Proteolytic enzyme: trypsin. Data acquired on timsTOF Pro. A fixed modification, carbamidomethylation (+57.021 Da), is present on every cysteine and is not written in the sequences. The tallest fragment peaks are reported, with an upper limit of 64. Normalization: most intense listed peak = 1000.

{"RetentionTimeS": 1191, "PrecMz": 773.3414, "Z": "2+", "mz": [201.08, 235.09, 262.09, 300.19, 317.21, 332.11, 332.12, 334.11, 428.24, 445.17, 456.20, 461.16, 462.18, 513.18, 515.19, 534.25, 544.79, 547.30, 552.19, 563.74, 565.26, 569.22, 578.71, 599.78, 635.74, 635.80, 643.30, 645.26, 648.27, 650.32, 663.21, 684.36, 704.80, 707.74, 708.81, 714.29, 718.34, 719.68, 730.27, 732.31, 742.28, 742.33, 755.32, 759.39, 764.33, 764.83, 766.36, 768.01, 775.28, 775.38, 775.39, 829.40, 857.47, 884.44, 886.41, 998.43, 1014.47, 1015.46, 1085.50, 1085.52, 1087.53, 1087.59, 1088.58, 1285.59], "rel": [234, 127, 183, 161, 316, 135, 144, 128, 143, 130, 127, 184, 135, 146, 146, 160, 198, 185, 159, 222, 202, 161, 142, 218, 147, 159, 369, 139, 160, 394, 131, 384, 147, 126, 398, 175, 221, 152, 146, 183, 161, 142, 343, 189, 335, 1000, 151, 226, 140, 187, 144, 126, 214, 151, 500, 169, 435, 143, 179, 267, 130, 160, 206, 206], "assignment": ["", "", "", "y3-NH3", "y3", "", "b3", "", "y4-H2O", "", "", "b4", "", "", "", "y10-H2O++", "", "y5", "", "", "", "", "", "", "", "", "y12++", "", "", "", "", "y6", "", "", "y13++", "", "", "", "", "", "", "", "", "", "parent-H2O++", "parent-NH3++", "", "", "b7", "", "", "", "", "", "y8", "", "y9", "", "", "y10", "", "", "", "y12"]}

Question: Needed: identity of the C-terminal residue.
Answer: K (lysine).

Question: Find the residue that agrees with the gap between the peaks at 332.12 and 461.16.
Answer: The gap amounts to 129.04; the matching residue is glutamate (E) at residue mass 129.04.

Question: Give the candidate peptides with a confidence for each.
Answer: EMAEAQDSHTEVAK
Confidence: confident
Other possibilities: nothing close

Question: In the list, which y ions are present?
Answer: y3, y5, y6, y8, y9, y10, y12 and y13.

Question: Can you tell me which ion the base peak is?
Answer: The signal at m/z 764.83 is annotated parent-NH3++: the whole peptide after loss of ammonia.

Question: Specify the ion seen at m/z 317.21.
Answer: At m/z 317.21: y3, corresponding to the last 3 residues (VAK), charge 1+.